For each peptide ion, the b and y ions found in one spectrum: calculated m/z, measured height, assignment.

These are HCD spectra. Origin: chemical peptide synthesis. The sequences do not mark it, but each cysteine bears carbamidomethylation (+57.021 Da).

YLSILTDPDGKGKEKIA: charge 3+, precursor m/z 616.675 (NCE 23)
```text
277.1547 28 [b2]
364.1867 7 [b3]
415.7584 2 [y8^2+]
477.2708 3 [b4]
521.7982 16 [y10^2+]
579.3117 3 [y11^2+]
590.3548 2 [b5]
629.8355 20 [y12^2+]
630.8271 2 [b12^2+]
686.3776 28 [y13^2+]
742.9196 13 [y14^2+]
786.4356 100 [y15^2+]
806.4294 2 [b7]
842.9776 5 [y16^2+]
1042.5891 1 [y10]
```

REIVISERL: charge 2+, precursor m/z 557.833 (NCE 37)
```text
132.1019 29 [y1]
286.1510 43 [b2]
288.2030 57 [y2]
399.2350 86 [b3]
492.2853 57 [b8^2+]
498.3035 86 [b4]
504.2776 29 [y4]
611.3875 57 [b5]
617.3617 29 [y5]
698.4196 43 [b6]
716.4301 100 [y6]
827.4622 86 [b7]
829.5142 71 [y7]
958.5568 43 [y8]
```

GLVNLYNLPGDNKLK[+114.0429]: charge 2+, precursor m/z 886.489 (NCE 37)
```text
171.1128 14 [b2]
261.1557 21 [y1]
270.1812 11 [b3]
374.2398 16 [y2]
384.2242 9 [b4]
443.2431 3 [y7^2+]
497.3082 11 [b5]
502.3347 20 [y3]
616.3777 17 [y4]
731.4046 3 [y5]
788.4261 10 [y6]
885.4789 100 [y7]
887.4985 3 [b8]
998.5629 12 [y8]
1112.6058 7 [y9]
1275.6692 19 [y10]
1388.7533 6 [y11]
1502.7961 4 [y12]
```

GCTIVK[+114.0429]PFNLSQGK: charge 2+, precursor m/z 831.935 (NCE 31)
```text
147.1128 3 [y1]
204.1343 8 [y2]
218.0594 9 [b2]
319.1071 25 [b3]
332.1928 4 [y3]
419.2249 15 [y4]
432.1911 10 [b4]
531.2595 5 [b5]
532.3090 4 [y5]
566.8091 9 [y9^2+]
616.3433 5 [y10^2+]
646.3519 10 [y6]
773.3975 9 [b6]
890.4730 100 [y8]
1132.6110 34 [y9]
1231.6793 20 [y10]
1344.7634 4 [y11]
```

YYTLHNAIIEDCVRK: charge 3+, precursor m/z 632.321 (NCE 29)
```text
147.1128 28 [y1]
327.1339 19 [b2]
339.1736 6 [y5^2+]
403.6949 8 [y6^2+]
428.1816 9 [b3]
432.2060 8 [b7^2+]
460.2369 10 [y7^2+]
562.3130 17 [y4]
677.3399 27 [y5]
677.8484 53 [y11^2+]
734.3904 28 [y12^2+]
784.9143 100 [y13^2+]
806.3825 55 [y6]
863.4046 39 [b7]
866.4460 27 [y14^2+]
976.4887 33 [b8]
1103.5878 6 [y9]
1217.6307 15 [y10]
```

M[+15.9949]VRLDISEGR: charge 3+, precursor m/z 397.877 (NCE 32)
```text
175.1190 12 [y1]
224.6112 3 [y4^2+]
232.1404 57 [y2]
247.1111 1 [b2]
316.1653 6 [b5^2+]
361.1830 34 [y3]
403.2122 4 [b3]
448.2150 100 [y4]
473.2592 12 [y8^2+]
516.2963 2 [b4]
522.7935 13 [y9^2+]
561.2991 25 [y5]
631.3232 59 [b5]
676.3260 6 [y6]
744.4073 4 [b6]
789.4101 4 [y7]
```

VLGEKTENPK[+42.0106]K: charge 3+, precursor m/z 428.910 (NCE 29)
```text
147.1128 12 [y1]
213.1598 15 [b2]
317.2183 5 [y2]
414.2711 34 [y3]
443.7533 31 [y7^2+]
508.2746 6 [y8^2+]
528.3140 14 [y4]
536.7853 100 [y9^2+]
593.3273 63 [y10^2+]
657.3566 13 [y5]
758.4043 48 [y6]
886.4993 16 [y7]
```

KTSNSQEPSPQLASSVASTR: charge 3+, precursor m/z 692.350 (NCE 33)
```text
175.1190 8 [y1]
276.1666 4 [y2]
363.1987 10 [y3]
431.2249 2 [b4]
434.2358 27 [y4]
436.7090 1 [b8^2+]
518.2569 2 [b5]
528.7515 6 [b10^2+]
533.3042 18 [y5]
558.8040 29 [y11^2+]
592.7808 6 [b11^2+]
620.3362 33 [y6]
646.3155 8 [b6]
649.3228 9 [b12^2+]
650.8464 1 [y13^2+]
684.8413 1 [b13^2+]
707.3682 100 [y7]
775.3581 36 [b7]
778.4053 100 [y8]
779.3970 31 [y15^2+]
872.4108 2 [b8]
891.4894 60 [y9]
959.4429 54 [b9]
1019.5480 12 [y10]
1116.6007 16 [y11]
1184.5542 14 [b11]
1297.6383 1 [b12]
1300.6855 2 [y13]
```

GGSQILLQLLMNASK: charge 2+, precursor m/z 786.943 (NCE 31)
```text
115.0502 7 [b2]
147.1128 8 [y1]
202.0822 13 [b3]
234.1448 22 [y2]
305.1819 18 [y3]
330.1408 42 [b4]
419.2249 49 [y4]
443.2249 44 [b5]
550.2654 66 [y5]
556.3090 28 [b6]
663.3494 51 [y6]
669.3930 12 [b7]
776.4335 52 [y7]
797.4516 7 [b8]
904.4921 60 [y8]
910.5356 7 [b9]
1017.5761 95 [y9]
1023.6197 3 [b10]
1130.6602 100 [y10]
1243.7443 28 [y11]
```

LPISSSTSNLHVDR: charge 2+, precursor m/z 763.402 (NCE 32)
```text
175.1190 30 [y1]
211.1441 100 [b2]
290.1459 13 [y2]
324.2282 16 [b3]
389.2143 13 [y3]
411.2602 11 [b4]
498.2922 3 [b5]
514.7596 3 [y9^2+]
526.2732 23 [y4]
558.2756 3 [y10^2+]
585.3243 3 [b6]
601.7916 19 [y11^2+]
639.3573 8 [y5]
658.3337 8 [y12^2+]
706.8600 61 [y13^2+]
753.4002 8 [y6]
840.4323 19 [y7]
887.4469 3 [b9]
941.4799 26 [y8]
1028.5120 32 [y9]
1115.5439 40 [y10]
1202.5760 100 [y11]
1236.6583 2 [b12]
1315.6600 34 [y12]
1351.6852 2 [b13]
1412.7129 6 [y13]
```

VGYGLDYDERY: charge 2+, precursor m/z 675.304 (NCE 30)
```text
157.0972 10 [b2]
320.1605 8 [b3]
338.1823 10 [y2]
377.1819 11 [b4]
467.2249 52 [y3]
487.2167 2 [y7^2+]
490.2660 3 [b5]
515.7274 2 [y8^2+]
582.2518 21 [y4]
597.2591 9 [y9^2+]
605.2930 4 [b6]
745.3151 50 [y5]
860.3421 92 [y6]
973.4261 32 [y7]
1012.4258 3 [b9]
1030.4476 100 [y8]
1193.5110 18 [y9]
1250.5323 41 [y10]
```

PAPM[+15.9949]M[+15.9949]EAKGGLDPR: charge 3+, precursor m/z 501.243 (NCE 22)
```text
169.0972 4 [b2]
272.1717 70 [y2]
615.7783 100 [b12^2+]
667.3156 9 [y12^2+]
702.8342 1 [y13^2+]
760.3004 1 [b7]
```